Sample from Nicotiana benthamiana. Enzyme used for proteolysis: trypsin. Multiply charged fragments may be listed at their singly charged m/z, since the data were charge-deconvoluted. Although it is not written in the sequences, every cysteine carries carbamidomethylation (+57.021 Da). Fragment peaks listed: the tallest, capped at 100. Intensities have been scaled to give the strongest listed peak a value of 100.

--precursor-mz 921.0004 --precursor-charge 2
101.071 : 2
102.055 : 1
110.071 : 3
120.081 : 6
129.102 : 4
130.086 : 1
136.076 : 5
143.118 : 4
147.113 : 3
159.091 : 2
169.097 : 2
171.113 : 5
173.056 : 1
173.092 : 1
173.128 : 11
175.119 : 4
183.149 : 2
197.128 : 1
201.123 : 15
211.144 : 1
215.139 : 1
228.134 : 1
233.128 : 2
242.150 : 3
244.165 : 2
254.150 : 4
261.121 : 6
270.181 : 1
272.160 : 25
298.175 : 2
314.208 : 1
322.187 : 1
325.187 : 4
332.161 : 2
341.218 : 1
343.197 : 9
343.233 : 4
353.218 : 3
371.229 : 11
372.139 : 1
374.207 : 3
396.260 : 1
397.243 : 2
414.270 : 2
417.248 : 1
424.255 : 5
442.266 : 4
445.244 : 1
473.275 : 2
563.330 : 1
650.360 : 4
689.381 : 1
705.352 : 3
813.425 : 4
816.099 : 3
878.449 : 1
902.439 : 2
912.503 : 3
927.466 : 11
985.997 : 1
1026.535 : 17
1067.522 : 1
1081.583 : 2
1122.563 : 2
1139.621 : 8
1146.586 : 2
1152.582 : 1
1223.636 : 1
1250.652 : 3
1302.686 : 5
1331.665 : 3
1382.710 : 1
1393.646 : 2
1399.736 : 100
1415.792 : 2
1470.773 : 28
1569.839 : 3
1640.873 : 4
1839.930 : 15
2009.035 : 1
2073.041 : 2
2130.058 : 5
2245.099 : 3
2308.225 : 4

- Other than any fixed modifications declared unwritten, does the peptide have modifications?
  No.

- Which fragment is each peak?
  175.12 (y1), 322.19 (y2), 563.33 (y5), 650.36 (y6), 813.43 (y7), 927.47 (y8), 1026.54 (y9), 1139.62 (y10), 1302.69 (y11), 1399.74 (y12), 1470.77 (y13), 1569.84 (y14), 1640.87 (y15), 201.12 (b2), 272.16 (b3), 371.23 (b4), 442.27 (b5), 1382.71 (y12-NH3), 254.15 (b3-H2O), 353.22 (b4-H2O), 424.26 (b5-H2O), 173.13 (a2), 244.17 (a3), 343.23 (a4), 414.27 (a5), 143.12 (internal-VA-CO), 169.10 (internal-AP), 171.11 (internal-VA), 233.13 (internal-PY-CO), 242.15 (internal-AVA), 261.12 (internal-PY), 270.18 (internal-VAV), 332.16 (internal-APY), 341.22 (internal-VAVA), 374.21 (internal-PYI), 445.24 (internal-APYI), 473.28 (internal-PYIV), 120.08 (imm(F)), 136.08 (imm(Y))

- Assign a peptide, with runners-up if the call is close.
  TVAVAPYIVNYSGALFR - 0.99

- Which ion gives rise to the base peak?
  The ion observed at m/z 1399.736 is y12. It represents the last 12 residues (PYIVNYSGALFR), charge 1+.

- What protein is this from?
  Protein LOW PSII ACCUMULATION 3, chloroplastic (LOC104216462, A0A1U7VEL9, Nicotiana sylvestris), residues 285 to 301; it is shared, with other genes numbering 1.

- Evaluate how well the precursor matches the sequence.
  -1.1 ppm, based on a calculated m/z of 921.0014.